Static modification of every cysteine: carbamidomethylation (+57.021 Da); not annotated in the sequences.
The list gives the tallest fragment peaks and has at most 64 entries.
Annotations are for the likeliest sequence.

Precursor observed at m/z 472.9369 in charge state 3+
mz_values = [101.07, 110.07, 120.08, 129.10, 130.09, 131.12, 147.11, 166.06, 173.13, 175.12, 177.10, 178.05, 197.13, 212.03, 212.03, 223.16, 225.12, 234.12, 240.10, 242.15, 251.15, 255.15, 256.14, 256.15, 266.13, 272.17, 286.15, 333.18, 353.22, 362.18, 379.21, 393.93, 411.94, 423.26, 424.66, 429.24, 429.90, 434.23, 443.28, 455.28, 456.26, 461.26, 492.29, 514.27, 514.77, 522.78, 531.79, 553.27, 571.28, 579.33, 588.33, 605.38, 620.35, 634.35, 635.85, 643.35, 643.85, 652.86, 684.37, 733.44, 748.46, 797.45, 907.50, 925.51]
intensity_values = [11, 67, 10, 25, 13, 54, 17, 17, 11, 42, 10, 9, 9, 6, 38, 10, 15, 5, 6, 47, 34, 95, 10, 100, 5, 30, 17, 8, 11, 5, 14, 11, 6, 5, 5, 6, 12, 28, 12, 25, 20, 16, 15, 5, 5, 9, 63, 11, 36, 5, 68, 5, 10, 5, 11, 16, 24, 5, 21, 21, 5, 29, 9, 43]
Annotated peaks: Q immonium 101.07, H immonium 110.07, y1-H2O 129.10, y1-NH3 130.09, y1 147.11, IH-CO internal 223.16, b2-NH3 225.12, b2 242.15, IH internal 251.15, HQ internal 266.13, y5 2+ 286.15, y3 333.18, QIH internal 379.21, y4 434.23, b4 492.29, y9-H2O 2+ 522.78, y9 2+ 531.79, y5-H2O 553.27, y5 571.28, y10-H2O 2+ 579.33, y10 2+ 588.33, b5 620.35, b11 2+ 635.85, y11-H2O 2+ 643.35, y11-NH3 2+ 643.85, y6 684.37, b6 733.44, y7 797.45, y8-H2O 907.50, y8 925.51
Candidates:
* LQIHQLIHTGEK (99%)
Formula: C63H105N19O18 | Mass error: +0.3 ppm | Backbone bonds with an ion: 9 of 11 | Neutral mass: 1415.789 Da

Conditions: The sample was taken from Homo sapiens. Experimental condition: strain: U2OS; material: cells; method: Q Exactive HF. The proteins underwent trypsin digestion. The spectra were recorded with HCD fragmentation.